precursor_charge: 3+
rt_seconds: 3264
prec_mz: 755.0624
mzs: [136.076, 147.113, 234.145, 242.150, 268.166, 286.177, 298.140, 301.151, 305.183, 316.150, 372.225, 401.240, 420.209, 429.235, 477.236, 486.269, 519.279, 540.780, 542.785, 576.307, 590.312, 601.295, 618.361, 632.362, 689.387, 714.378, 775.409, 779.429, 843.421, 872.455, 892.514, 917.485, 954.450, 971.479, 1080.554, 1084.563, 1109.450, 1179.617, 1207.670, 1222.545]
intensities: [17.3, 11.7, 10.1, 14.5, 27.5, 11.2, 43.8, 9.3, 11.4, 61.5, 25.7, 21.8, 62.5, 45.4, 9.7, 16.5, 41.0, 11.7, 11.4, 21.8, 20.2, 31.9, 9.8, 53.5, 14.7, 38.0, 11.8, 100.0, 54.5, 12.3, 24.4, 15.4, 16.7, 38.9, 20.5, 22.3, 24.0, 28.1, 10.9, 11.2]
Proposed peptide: NSVNFKNIYVLQELDNPGAK
Estimated probability: 99%
Modifications: none | Molecular formula: C101H159N27O32 | Precursor mass error: +0.4 ppm | Measured neutral mass: 2262.165 Da
Fragment matches: 147.113 y1 | 372.225 y4 | 486.269 y5 | 601.295 y6 | 714.378 y7 | 843.421 y8 | 971.479 y9 | 1084.563 y10 | 542.785 y10++ | 301.151 b3 | 917.485 b8 | 1080.554 b9 | 540.780 b9++ | 1179.617 b10 | 590.312 b10++ | 775.409 b13++ | 954.450 y9-NH3 | 477.236 y9-H2O++ | 136.076 imm. Y

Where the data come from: In terms of species, the sample is from Homo sapiens. The proteins had been digested by trypsin. The technique used to fragment the peptides was HCD.